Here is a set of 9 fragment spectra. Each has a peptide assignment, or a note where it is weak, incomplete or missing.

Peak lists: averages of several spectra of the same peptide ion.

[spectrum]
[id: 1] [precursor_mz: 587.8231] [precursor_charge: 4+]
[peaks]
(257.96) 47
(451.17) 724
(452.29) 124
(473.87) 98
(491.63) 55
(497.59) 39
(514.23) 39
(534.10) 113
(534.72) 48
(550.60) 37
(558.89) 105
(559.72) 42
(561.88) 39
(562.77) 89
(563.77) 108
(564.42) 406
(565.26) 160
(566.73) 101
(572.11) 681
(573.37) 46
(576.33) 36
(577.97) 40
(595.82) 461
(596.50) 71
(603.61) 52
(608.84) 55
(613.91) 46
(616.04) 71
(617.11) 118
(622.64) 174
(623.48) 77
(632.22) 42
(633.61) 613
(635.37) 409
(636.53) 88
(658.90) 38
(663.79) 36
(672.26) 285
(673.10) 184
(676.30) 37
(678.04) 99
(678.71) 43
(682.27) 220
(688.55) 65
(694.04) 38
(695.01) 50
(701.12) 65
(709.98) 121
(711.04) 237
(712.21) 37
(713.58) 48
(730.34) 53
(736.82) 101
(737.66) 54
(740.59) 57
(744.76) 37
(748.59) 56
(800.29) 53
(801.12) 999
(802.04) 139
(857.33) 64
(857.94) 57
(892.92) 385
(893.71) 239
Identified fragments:
451.17	y1 +K(+304.21)
564.42	y2 +I
635.37	y3 +A
748.59	y4 +I
622.64	b8^2
672.26	b9^2 +V
736.82	b10^2 +E
801.12	b11^2 +Q
857.33	b12^2 +I
892.92	b13^2 +A
452.29	y1 M+1
636.53	y3 M+1
Candidate: (+304.21)-VHGWETDDVEQIAIK(+304.21)
Certainty: almost certain, 99%
Other candidates: n/a
PTMs: an iTRAQ 8-plex tag on the N-terminus and an iTRAQ 8-plex tag on K15 | Chemical formula: C91[13C]14H166N26[15N]2O32 | Bonds covered: 7 of 14 | Protein: Adenosine kinase 1 (ADK1, Q9SF85) | Location: 232-246

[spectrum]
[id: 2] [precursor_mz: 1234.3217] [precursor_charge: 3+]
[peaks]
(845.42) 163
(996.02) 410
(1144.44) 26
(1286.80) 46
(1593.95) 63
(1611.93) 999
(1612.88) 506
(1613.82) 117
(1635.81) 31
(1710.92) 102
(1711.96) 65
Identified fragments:
1611.93	y12
1710.92	y13 +V
845.42	b14^2
996.02	b17^2 +VAM
1286.80	b23^2
1593.95	y12-18
1612.88	y12 M+1
1711.96	y13 M+1
Candidate: (+304.21)-GPSPPVGFQVAANYVAMVPSGQIFDSSLEK(+304.21)
Certainty: about even, 60%
Other candidates: none of these [about even, 40%]

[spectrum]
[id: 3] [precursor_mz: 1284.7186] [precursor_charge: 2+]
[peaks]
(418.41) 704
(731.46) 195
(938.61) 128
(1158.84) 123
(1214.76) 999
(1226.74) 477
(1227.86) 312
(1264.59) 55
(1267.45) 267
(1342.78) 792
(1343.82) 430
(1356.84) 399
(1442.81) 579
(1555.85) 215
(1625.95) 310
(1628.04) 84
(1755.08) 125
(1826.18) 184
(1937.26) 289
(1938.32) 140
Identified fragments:
731.46	y6
1342.78	y13
1625.95	y16 +AIV
418.41	b1 +(+304.21)-I
1226.74	b9
1937.26	b17
1227.86	b9 M+1
1343.82	y13 M+1
1938.32	b17 M+1
Candidate: (+304.21)-IPTQAQAIVEGPGSLAVSELQR
Certainty: about even, 60%
Other candidates: none of these [about even, 40%]

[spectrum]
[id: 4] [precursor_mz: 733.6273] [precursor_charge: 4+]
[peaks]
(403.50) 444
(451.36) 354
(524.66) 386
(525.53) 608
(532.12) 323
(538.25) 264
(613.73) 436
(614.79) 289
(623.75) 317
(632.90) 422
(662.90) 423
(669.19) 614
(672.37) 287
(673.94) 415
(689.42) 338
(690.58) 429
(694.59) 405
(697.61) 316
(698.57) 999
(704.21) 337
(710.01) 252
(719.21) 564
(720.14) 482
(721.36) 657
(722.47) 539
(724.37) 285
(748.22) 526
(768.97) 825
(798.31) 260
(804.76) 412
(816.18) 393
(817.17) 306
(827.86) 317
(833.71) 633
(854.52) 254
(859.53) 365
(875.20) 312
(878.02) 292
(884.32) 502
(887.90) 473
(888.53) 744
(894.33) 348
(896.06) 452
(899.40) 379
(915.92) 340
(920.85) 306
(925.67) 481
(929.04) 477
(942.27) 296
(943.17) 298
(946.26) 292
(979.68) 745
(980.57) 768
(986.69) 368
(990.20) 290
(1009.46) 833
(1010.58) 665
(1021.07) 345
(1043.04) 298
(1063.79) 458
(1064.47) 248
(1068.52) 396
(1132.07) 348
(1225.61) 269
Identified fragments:
451.36	y1 +K(+304.21)
669.19	y3 +AM(+15.99)
804.76	y11^2
946.26	y15^2
854.52	b5
1225.61	b10
662.90	b11^2 +V
768.97	b13^2 +LV
899.40	b15^2 +ME
942.27	b16^2 +S
1063.79	b18^2 +LE
1132.07	b19^2 +H
990.20	b17-18^2
Candidate: (+304.21)-DGFVMGEGAGVLVMESLEHAM(+15.99)K(+304.21)
Certainty: almost certain, 99%
Other candidates: n/a
PTMs: an iTRAQ 8-plex tag on the N-terminus, oxidation on M21 and an iTRAQ 8-plex tag on K22 | Chemical formula: C113[13C]14H207N31[15N]2O39S3 | Bonds covered: 10 of 21 | Protein: 3-oxoacyl-[acyl-carrier-protein] synthase I, chloroplastic (KAS1, P52410) | Location: 288-309

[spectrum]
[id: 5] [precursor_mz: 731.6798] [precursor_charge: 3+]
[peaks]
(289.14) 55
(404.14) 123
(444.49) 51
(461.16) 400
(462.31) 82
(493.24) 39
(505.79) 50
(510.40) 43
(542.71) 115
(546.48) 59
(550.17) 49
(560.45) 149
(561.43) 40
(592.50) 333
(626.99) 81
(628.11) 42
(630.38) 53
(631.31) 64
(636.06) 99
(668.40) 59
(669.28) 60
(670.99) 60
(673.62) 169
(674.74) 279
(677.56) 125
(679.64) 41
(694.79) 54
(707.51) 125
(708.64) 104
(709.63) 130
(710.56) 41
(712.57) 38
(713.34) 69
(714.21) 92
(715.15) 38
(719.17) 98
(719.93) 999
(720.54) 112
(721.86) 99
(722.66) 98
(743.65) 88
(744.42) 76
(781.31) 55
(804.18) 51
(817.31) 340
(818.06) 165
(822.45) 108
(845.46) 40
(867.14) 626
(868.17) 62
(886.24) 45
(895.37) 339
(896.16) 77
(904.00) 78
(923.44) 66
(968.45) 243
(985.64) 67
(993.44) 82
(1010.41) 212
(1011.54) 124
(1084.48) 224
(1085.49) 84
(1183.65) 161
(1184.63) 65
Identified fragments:
289.14	y2 +NR
404.14	y3 +D
461.16	y4 +G
560.45	y5 +V
707.51	y6 +F
822.45	y7 +D
923.44	y8 +T
1010.41	y9 +S
505.79	y9^2
719.93	y13^2
985.64	b6
1084.48	b7 +V
1183.65	b8 +V
592.50	b8^2
636.06	b9^2 +S
817.31	b12^2 +TDF
867.14	b13^2 +V
895.37	b14^2 +G
993.44	y9-17
626.99	b9-18^2
677.56	b10-18^2
561.43	y5 M+1
1011.54	y9 M+1
1085.49	b7 M+1
1184.63	b8 M+1
Candidate: (+304.21)-GYTEDDVVSTDFVGDNR
Certainty: almost certain, 99%
Other candidates: n/a
PTMs: an iTRAQ 8-plex tag on the N-terminus | Chemical formula: C86[13C]7H141N24[15N]O36 | Bonds covered: 11 of 16

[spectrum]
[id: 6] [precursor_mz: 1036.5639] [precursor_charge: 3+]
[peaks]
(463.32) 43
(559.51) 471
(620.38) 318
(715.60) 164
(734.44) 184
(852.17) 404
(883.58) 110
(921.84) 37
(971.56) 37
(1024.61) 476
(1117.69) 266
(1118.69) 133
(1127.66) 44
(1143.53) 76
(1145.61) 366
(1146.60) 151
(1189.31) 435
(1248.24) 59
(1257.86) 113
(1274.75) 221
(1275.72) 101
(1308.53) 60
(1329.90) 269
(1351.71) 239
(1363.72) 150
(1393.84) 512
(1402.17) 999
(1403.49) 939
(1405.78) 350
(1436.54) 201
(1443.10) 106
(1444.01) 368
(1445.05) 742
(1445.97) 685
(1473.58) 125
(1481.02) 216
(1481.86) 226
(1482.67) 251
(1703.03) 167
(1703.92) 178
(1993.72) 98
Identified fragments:
1117.69	y4
559.51	y4^2
1363.72	y6 +MD
1703.03	y9 +PEI
852.17	y9^2
1351.71	y18^2
620.38	b3 +(+304.21)-TTI
1145.61	b8
1274.75	b9 +E
1405.78	b10 +M
715.60	b4-18
1127.66	b8-18
883.58	y2 or b6-18
1118.69	y4 M+1
1146.60	b8 M+1
1275.72	b9 M+1
1703.92	y9 M+1
Candidate: (+304.21)-TTILPAEDEMPEIMDSFK(+304.21)K(+304.21)
Certainty: highly likely, 90%
Other candidates: n/a
PTMs: an iTRAQ 8-plex tag on the N-terminus, an iTRAQ 8-plex tag on K18 and an iTRAQ 8-plex tag on K19 | Chemical formula: C117[13C]21H227N30[15N]3O42S2 | Bonds covered: 7 of 18 | Protein: Glutamate--glyoxylate aminotransferase 1 (GGAT1, Q9LR30) | Location: 445-463

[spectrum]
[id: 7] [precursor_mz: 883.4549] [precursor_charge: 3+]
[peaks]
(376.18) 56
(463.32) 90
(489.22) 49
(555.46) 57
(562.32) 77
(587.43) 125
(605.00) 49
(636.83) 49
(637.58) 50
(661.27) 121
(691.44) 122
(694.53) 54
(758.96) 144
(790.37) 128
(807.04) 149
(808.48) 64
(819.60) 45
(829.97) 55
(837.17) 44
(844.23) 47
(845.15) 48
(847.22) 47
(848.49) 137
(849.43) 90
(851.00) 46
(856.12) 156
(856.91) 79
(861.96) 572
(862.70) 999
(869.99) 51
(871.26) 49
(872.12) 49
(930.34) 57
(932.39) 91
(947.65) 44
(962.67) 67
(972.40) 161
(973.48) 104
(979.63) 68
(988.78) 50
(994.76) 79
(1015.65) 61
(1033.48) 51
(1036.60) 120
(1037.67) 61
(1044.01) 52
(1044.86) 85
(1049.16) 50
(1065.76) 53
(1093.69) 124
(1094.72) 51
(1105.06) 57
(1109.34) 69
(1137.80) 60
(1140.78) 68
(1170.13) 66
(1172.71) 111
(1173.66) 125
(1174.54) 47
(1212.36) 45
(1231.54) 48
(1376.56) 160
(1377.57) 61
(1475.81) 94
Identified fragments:
463.32	y5
562.32	y6 +V
661.27	y7 +V
790.37	y8 +E
1036.60	y10 +M(+15.99)V
1173.66	y11 +H
587.43	y11^2
636.83	y12^2 +V
694.53	y13^2 +D
758.96	y14^2 +E
808.48	y15^2 +V
979.63	y19^2
376.18	b1 +(+304.21)-A
489.22	b2 +L
691.44	b4 +SD
819.60	b6 +AG
932.39	b7 +L
1033.48	b8 +T
1376.56	b11 +VED
1475.81	b12 +V
807.04	b13^2 +H
994.76	b16^2 +M(+15.99)VE
1044.01	b17^2 +V
1093.69	b18^2 +V
1015.65	b8-18
1037.67	y10 M+1
1174.54	y11 M+1
1377.57	b11 M+1
Candidate: (+304.21)-ALSDAGLTVEDVHM(+15.99)VEVVGSGSR
Certainty: almost certain, 99%
Other candidates: n/a
PTMs: an iTRAQ 8-plex tag on the N-terminus and oxidation on M14 | Chemical formula: C104[13C]7H186N31[15N]O40S | Bonds covered: 15 of 22 | Protein: Heat shock 70 kDa protein 15 (HSP70-15, F4HQD4) | Location: 321-343

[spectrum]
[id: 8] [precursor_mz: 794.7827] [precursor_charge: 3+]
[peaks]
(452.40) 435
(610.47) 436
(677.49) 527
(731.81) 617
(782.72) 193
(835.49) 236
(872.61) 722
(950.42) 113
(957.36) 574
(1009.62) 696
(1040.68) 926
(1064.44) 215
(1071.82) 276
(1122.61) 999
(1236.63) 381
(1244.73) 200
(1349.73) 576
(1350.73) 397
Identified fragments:
677.49	y3 +ILK(+304.21)
835.49	b6
950.42	b7 +D
1064.44	b8 +N
1236.63	b10 +TA
1349.73	b11 +I
731.81	b12^2 +I
1350.73	b11 M+1
Candidate: (+304.21)-ASSGDLDNTAIIDQILK(+304.21)
Certainty: highly likely, 90%
Other candidates: n/a
PTMs: an iTRAQ 8-plex tag on the N-terminus and an iTRAQ 8-plex tag on K17 | Chemical formula: C89[13C]14H176N26[15N]2O35 | Bonds covered: 7 of 16

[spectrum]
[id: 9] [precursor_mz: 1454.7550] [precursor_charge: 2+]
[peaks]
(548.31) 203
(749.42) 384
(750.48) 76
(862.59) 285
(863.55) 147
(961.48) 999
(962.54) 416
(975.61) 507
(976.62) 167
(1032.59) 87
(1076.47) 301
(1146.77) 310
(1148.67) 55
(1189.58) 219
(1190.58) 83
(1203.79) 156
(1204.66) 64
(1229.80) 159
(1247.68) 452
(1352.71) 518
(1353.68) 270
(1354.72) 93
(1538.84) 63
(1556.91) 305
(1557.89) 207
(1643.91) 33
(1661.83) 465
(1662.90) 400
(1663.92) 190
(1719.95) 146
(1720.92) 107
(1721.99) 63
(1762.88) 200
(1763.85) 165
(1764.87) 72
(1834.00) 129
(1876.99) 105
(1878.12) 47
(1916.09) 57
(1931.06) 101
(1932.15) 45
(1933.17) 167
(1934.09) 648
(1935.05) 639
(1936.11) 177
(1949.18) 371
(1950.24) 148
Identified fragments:
548.31	y5
961.48	y9
1076.47	y10 +N(+0.98)
1189.58	y11 +L
1352.71	y12 +Y
1661.83	y15 +PLV
1762.88	y16 +T
1876.99	y17 +N
1934.09	y18 +G
749.42	b4
862.59	b5 +L
975.61	b6 +I
1032.59	b7 +G
1146.77	b8 +N
1247.68	b9 +T
1556.91	b12 +PLV
1719.95	b13 +Y
1643.91	y15-18
1916.09	y18-18
1229.80	b9-18
1538.84	b12-18
1931.06	b15-17
750.48	b4 M+1
863.55	b5 M+1
962.54	y9 M+1
976.62	b6 M+1
1190.58	y11 M+1
1353.68	y12 M+1
1557.89	b12 M+1
1662.90	y15 M+1
1720.92	b13 M+1
1763.85	y16 M+1
1878.12	y17 M+1
1932.15	b15-17 M+1
1935.05	y18 M+1
Candidate: (+304.21)-DVTELIGNTPLVYLN(+0.98)NVAEGC(+57.02)VGR
Certainty: more likely than not, 80%
Other candidates: (+304.21)-DVTELIGNTPLVYLNN(+0.98)VAEGC(+57.02)VGR [less likely, 10%]
Protein: Cysteine synthase 1 (OASA1, P47998) | Location: 8-31

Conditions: Material from Arabidopsis thaliana was analysed. Fragmentation: CID. Expect fragment mass errors of up to 0.5 m/z.